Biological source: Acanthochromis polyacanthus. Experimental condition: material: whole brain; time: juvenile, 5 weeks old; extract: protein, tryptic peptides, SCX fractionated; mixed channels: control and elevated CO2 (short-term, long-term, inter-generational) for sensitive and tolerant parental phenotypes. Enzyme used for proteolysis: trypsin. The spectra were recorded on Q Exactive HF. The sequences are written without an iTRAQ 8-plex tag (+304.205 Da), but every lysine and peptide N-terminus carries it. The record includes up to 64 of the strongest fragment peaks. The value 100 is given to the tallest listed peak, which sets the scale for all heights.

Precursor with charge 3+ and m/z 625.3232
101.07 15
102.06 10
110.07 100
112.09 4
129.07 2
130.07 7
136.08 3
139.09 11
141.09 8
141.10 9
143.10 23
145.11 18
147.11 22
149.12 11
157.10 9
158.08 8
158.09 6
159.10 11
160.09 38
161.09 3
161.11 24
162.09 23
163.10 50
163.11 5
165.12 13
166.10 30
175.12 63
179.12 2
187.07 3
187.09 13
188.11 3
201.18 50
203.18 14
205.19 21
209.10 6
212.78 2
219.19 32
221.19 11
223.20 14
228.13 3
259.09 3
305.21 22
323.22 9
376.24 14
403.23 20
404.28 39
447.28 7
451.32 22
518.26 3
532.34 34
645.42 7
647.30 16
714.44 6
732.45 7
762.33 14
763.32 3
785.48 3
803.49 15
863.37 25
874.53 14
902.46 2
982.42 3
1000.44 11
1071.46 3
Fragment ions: 175.12 -> y1+ +R, 403.23 -> y3+ +ID, 518.26 -> y4+ +D, 647.30 -> y5+ +E, 762.33 -> y6+ +D, 863.37 -> y7+ +T, 1000.44 -> y8+ +H, 1071.46 -> y9+ +A, 404.28 -> b1+ +V, 532.34 -> b2+ +Q, 645.42 -> b3+ +I, 732.45 -> b4+ +S, 803.49 -> b5+ +A, 874.53 -> b6+ +A, 158.09 -> y1-NH3+, 982.42 -> y8-H2O+, 714.44 -> b4-H2O+, 785.48 -> b5-H2O+, 101.07 -> imm. Q, 102.06 -> imm. E, 110.07 -> imm. H, 112.09 -> imm. R-NH3, 305.21 -> tag ion
Best candidate: VQISAAHTDEDIDR
Chance of being right: 99%
Formula: C71[13C]7H128N23[15N]O29; Matched intensity: 44%; Bond coverage: 12 of 13; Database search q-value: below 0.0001; Source protein: 2-amino-3-ketobutyrate coenzyme A ligase, mitochondrial (A0A3Q1EFI8); Neutral mass: 1872.948 Da; Residues the ladder does not order: I12-D13